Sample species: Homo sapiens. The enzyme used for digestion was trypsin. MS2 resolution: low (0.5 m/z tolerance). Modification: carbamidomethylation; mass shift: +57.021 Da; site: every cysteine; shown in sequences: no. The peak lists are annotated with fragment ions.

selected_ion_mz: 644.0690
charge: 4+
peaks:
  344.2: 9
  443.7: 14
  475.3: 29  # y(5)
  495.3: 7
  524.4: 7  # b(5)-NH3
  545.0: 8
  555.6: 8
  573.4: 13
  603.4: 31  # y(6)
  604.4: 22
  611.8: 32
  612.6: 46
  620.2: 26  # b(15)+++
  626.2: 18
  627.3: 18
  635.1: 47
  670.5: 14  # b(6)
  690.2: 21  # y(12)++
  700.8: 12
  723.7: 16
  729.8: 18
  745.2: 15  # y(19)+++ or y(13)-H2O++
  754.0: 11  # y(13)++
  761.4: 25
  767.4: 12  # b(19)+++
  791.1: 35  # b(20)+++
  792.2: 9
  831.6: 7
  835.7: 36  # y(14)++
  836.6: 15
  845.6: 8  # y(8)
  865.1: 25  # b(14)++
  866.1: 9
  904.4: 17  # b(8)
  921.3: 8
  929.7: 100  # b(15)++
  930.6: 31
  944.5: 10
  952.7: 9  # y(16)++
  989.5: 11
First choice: (+26.02)-SRAEAESM(+15.99)YQIKYEELQSLAGK (0.75)
Precursor neutral mass: 2572.247 Da